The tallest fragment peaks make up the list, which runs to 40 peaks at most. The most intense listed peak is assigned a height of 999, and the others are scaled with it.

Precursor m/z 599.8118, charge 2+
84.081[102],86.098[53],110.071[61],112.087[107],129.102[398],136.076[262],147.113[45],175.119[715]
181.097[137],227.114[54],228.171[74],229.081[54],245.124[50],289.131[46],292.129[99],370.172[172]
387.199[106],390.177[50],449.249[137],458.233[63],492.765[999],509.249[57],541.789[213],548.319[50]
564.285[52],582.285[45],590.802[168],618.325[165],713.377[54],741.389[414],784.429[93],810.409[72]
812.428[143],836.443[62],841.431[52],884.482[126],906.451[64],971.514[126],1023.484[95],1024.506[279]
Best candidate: VS[Formyl]SRPSGIPDR - low, 50%; or [Formyl]-VSSRPSGIPDR - very low, 35%; or VSS[Formyl]RPSGIPDR - very low, 5%
The doubt is over which residue is modified.
Observed mass: 1197.609 Da
Assigned peaks (best match): y9++ = 492.765, y1 = 175.119, y7 = 741.389, b10 = 1024.506, y3-NH3 = 370.172, precursor-H2O++ = 590.802, b8 = 812.428, y8++ = 449.249, imm. R-NH3 = 112.087, y3 = 387.199, a8 = 784.429, b4 = 458.233, imm. L/I = 86.098

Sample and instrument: The biological source of the sample is Ursus arctos arctos. Plasma proteomics of wild subadult Scandinavian brown bears sampled during hibernation (winter) and in the active state (summer). Paired winter and summer samples from the same bears allow identification of proteins linked to hibernation physiology. Conditions of this sample: material: blood plasma (EDTA); extract: 50K MWCO filter permeate. enzyme=trypsin. Mass spectrometer: Q Exactive HF. Fragmentation method: HCD.